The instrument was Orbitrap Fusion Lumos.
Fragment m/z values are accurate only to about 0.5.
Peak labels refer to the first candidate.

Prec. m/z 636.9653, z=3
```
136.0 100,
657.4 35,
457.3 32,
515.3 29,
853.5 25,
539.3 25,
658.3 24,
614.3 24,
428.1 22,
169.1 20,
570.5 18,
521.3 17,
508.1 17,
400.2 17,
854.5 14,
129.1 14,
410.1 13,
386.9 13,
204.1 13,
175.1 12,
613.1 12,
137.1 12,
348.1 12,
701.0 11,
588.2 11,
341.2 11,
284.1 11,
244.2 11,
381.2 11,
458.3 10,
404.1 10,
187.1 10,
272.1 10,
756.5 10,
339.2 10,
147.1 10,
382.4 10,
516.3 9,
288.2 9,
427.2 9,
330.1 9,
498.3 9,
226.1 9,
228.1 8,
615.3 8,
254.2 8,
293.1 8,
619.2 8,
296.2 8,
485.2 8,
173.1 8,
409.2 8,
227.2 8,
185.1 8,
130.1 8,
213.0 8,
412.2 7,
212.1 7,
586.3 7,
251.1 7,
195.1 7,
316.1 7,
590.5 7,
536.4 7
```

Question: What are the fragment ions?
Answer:
* 657.4 = y7
* 457.3 = y5
* 515.3 = b5-H3PO4
* 853.5 = y9 or b16++
* 614.3 = b6-H3PO4
* 400.2 = y4
* 129.1 = y1-H2O
* 204.1 = y2
* 613.1 = b5
* 458.3 = y5 M+1
* 187.1 = y2-NH3
* 756.5 = y8
* 147.1 = y1
* 516.3 = b5-H3PO4 M+1
* 427.2 = y9++
* 615.3 = b6-H3PO4 M+1
* 485.2 = b4 or y10++
* 316.1 = b3-H3PO4
* 590.5 = y12-H2O++

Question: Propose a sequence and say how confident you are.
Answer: MS[Phospho]DAQVQTDPVSIGPVGK
Match probability: 0.90
Could also be: MSDAQVQT[Phospho]DPVSIGPVGK (0.05)
Too few site-determining ions to place the modification firmly.

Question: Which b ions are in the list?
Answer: b5.

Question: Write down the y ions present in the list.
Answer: y1, y2, y4, y5, y7, y8 and y9.

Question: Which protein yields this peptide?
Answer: Breast carcinoma-amplified sequence 1 homolog (Bcas1, Q80YN3), residues 614 to 631.